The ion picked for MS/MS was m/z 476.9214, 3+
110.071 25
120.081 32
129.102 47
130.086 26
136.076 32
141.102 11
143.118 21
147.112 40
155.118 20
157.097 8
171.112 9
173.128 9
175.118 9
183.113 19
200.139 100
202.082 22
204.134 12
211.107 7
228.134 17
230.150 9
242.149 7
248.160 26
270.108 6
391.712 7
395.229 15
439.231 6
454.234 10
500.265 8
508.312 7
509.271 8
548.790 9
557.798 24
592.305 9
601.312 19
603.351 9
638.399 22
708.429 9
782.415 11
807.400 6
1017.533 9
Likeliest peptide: NISPGDHTVIFTK
Certainty: 0.99
Could also be: -
Mods: none
Calculated mass: 1427.7409 Da
Mass error: +1.0 ppm
Backbone bonds with an ion: 8 of 12
Measured neutral mass: 1427.742 Da
Ion assignments:
110.071 25 immonium H
120.081 32 immonium F
129.102 47 y1-H2O
130.086 26 y1-NH3
136.076 32 n/a
141.102 11 n/a
143.118 21 n/a
147.112 40 y1
155.118 20 n/a
157.097 8 n/a
171.112 9 n/a
173.128 9 n/a
175.118 9 n/a
183.113 19 n/a
200.139 100 a2
202.082 22 n/a
204.134 12 n/a
211.107 7 b2-NH3
228.134 17 b2
230.150 9 y2-H2O
242.149 7 n/a
248.160 26 y2
270.108 6 internal PGD
391.712 7 n/a
395.229 15 y3
439.231 6 n/a
454.234 10 n/a
500.265 8 y9-H2O++
508.312 7 y4
509.271 8 y9++
548.790 9 y10-H2O++
557.798 24 y10++
592.305 9 y11-H2O++
601.312 19 y11++
603.351 9 n/a
638.399 22 n/a
708.429 9 y6
782.415 11 n/a
807.400 6 n/a
1017.533 9 y9

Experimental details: The sample analysed here came from Maribacter sp. MAR_2009_72. Sample conditions: strain: MAR_2009_72 (DSM 29384); material: cells; medium: HaHa_100V with 0.3 g/L casamino acids; treatment: galactose; dose: 2 g/L; time: harvest at OD600 0.25. Cleaved with trypsin. MS/MS on Q Exactive HF, fragmentation by HCD.